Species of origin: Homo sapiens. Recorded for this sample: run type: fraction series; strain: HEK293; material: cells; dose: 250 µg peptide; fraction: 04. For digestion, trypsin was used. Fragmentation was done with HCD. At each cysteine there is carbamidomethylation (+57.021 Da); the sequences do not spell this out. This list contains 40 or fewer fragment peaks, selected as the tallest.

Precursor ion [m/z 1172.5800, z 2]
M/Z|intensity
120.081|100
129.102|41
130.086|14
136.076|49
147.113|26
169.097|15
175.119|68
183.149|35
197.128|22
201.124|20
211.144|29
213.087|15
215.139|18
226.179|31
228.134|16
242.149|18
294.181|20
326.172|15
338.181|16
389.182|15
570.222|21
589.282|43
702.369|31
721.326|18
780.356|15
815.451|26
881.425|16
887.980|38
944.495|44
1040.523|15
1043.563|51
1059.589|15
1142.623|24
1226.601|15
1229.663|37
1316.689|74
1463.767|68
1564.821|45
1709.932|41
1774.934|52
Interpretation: YGFSDPLTFSSVVELINHYR
P(correct): 99%
Share of listed intensity explained: 75% | Backbone bonds with an ion: 13 of 19 | From protein: Phosphatidylinositol 3-kinase regulatory subunit alpha (PIK3R1, P27986) | Organism: Homo sapiens | Measured neutral mass: 2343.145 Da | Residues whose order the peaks leave open: Y1-D5, P6-L7, N17-H18
Fragment assignments: immonium F at 120.08; y(11) at 1316.69; y(12) at 1463.77; y(1) at 175.12; y(15) at 1774.93; y(8) at 1043.56; immonium Y at 136.08; y(13) at 1564.82; y(7) at 944.50; y(4) at 589.28; y(15)^2+ at 887.98; y(10) at 1229.66; int. PL-28 at 183.15; y(5) at 702.37; int. PL at 211.14; y(6) at 815.45; y(9) at 1142.62; int. LT-18 at 197.13; b(5) at 570.22; int. LT at 215.14; y(2) at 338.18; int. IN at 228.13; int. DP at 213.09; int. DPL at 326.17; b(7) at 780.36